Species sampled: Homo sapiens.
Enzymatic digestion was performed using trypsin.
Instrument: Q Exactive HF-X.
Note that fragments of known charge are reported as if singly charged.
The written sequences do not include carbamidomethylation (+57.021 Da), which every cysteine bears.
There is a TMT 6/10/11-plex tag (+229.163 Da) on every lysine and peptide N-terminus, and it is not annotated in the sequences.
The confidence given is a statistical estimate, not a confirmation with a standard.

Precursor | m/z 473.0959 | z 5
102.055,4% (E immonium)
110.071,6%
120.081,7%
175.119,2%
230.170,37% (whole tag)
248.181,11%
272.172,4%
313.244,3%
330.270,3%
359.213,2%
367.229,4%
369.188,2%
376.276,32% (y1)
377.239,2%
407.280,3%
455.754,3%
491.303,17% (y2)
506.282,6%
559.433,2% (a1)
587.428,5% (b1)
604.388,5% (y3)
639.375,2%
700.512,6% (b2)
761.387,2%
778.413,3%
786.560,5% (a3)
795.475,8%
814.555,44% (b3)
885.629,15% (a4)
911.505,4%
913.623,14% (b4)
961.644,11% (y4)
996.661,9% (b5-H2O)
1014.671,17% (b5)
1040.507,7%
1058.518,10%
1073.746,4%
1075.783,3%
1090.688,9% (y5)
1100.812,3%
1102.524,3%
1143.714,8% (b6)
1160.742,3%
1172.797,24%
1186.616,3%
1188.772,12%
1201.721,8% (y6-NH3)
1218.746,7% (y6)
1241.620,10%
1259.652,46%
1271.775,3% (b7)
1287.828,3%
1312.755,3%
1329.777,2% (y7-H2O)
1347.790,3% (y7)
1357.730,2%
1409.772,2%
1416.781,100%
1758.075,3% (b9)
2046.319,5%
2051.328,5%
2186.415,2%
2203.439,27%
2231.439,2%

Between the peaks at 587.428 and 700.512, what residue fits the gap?
Gap: 113.084 | Match: leucine or isoleucine (L/I) | Residue mass: 113.084

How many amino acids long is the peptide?
Residues: 12.

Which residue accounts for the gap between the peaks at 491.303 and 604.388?
A difference of 113.085 is observed; it matches leucine or isoleucine (L/I), residue mass 113.084.

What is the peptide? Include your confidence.
KLNVTEQEKIDK [0.99]

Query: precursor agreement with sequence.
The theoretical value, m/z 473.0963, yields a relative error of -0.8 ppm.

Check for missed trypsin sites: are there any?
2: after K1 and K9.